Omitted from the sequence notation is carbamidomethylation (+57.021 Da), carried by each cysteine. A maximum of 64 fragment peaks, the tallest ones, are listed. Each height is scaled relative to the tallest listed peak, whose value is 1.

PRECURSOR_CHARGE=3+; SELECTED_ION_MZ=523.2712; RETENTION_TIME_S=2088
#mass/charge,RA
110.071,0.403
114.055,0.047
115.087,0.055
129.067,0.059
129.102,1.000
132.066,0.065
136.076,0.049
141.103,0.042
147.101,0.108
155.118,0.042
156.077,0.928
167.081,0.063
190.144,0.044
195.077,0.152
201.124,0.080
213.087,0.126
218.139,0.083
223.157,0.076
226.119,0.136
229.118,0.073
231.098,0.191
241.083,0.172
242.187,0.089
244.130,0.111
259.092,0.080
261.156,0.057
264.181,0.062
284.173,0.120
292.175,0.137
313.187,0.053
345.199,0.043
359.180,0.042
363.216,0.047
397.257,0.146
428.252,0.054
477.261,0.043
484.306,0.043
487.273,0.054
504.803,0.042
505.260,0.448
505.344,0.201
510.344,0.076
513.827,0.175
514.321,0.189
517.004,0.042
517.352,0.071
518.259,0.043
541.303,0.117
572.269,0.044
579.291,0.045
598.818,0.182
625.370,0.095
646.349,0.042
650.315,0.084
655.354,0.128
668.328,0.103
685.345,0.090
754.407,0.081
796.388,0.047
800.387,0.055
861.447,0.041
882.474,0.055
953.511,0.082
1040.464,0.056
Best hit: EELDKAQEDILKH [99%]
Mods: none
Theoretical neutral mass: 1566.7890 Da
Mass error: +1.8 ppm
Cleavages seen: 11 of 12
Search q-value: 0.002
From protein: Band 4.1-like protein 2 (EPB41L2, O43491)
Protein positions: 632-644
Taxon: Homo sapiens
Observed mass: 1566.792 Da
What each peak is: 110.07: immonium H, 156.08: y1, 201.12: int. LD-CO, 229.12: int. LD, 231.10: a2, 241.08: b2-H2O, 242.19: int. LK, 244.13: int. DK, 259.09: b2, 284.17: y2, 313.19: y5^2, 397.26: y3, 428.25: int. LDKA, 477.26: y8^2, 510.34: y4, 541.30: y9^2, 598.82: y10^2, 625.37: y5, 646.35: y11-H2O^2, 655.35: y11^2, 668.33: b6-H2O, 754.41: y6, 796.39: b7-H2O, 882.47: y7, 953.51: y8, 1040.46: b9-H2O

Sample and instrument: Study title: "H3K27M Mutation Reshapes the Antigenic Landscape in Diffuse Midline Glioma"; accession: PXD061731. Sample source (organism): Homo sapiens. Sample conditions: strain: BT245; material: cells; genotype: H3K27M knockout (mutant H3F3A allele disrupted); health: diffuse midline glioma, H3K27-altered; treatment: untreated; medium: tumour stem medium; extract: HLA class I immunoprecipitation (W6/32). The analysis was done without digesting the sample with a protease. Instrument used: Orbitrap Exploris 480. Fragmentation used: HCD.